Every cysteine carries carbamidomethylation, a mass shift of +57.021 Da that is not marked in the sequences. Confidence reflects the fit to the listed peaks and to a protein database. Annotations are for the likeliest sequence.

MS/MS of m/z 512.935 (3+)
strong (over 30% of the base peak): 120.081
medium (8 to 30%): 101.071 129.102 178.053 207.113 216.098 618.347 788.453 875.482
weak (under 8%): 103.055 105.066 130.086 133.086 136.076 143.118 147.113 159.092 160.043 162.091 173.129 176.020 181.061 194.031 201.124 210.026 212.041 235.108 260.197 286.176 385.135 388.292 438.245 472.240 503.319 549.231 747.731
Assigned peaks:
y1 +K	147.11
y2 +I	260.20
y3 +K	388.29
y4 +D	503.32
y5 +D	618.35
y7 +GI	788.45
y8 +S	875.48
y8(2+)	438.25
b2 +FS	235.11
b5 +QAD	549.23
y1-H2O	129.10
y1-NH3	130.09
a2	207.11
LS-CO internal	173.13
LS internal	201.12
SQ internal	216.10
IDDK internal	472.24
imm. Q	101.07
imm. F	120.08
Proposed peptide: FSQADLSGIDDKIK, 0.99
Mods: none
Molecular formula: C67H109N17O24
Theoretical neutral mass: 1535.7831 Da
Share of listed intensity explained: 73%
Backbone bonds with an ion: 9 of 13
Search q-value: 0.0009
Measured neutral mass: 1535.783 Da

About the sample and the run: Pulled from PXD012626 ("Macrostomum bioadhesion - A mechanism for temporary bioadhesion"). Sample species: Macrostomum lignano. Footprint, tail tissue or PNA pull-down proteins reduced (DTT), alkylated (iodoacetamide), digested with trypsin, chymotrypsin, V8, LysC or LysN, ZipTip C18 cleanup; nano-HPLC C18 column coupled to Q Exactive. Sample conditions: strain: DV1; material: adhesive footprints. The digest was prepared with trypsin. Acquired on Q Exactive with HCD.